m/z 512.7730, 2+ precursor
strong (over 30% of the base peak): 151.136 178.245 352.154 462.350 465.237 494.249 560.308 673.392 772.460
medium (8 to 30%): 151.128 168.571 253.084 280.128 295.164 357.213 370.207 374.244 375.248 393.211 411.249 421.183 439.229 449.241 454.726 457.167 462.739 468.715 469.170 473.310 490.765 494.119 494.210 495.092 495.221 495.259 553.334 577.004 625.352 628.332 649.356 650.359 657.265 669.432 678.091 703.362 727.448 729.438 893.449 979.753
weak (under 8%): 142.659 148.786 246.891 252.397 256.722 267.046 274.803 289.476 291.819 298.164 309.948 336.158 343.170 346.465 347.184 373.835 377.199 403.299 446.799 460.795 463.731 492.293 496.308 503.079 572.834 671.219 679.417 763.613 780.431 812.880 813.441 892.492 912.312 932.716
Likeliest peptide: FLDALIVSM(+15.99), near certain, 99%
Formula: C47H77N9O14S
Theoretical neutral mass: 1023.5311 Da
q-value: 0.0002
Protein match: X-ray repair cross-complementing protein 5 (XRCC5, P13010)
Location: 107-115
Organism: Homo sapiens
Precursor neutral mass: 1023.531 Da
Order not shown by the fragments: F1-D3, A4-L5, S8-M9
Peak labels:
m/z 253.084: y2
m/z 352.154: y3
m/z 465.237: y4
m/z 649.356: y6
m/z 560.308: b5
m/z 673.392: b6
m/z 772.460: b7
Likely co-fragmented peptide: IIFVPVPQL, charge 2, m/z 513.32; its peaks: y3 357.213, b3 374.244, b4 473.310, y5 553.334, b6 669.432

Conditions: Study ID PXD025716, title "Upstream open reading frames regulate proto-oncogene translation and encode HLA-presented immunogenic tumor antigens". This one is from Homo sapiens. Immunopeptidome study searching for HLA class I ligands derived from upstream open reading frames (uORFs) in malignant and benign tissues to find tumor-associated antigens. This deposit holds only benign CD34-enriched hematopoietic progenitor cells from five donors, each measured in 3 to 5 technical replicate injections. Sample conditions: material: CD34-enriched hematopoietic progenitor cells from mobilized blood; clinical group: benign (no hematological malignancy); extract: HLA class I peptides (W6/32 immunoaffinity); method: nano-LC-MS/MS, Orbitrap Fusion Lumos, CID, positive. There was no protease digestion in this experiment. The spectra were recorded with CID fragmentation.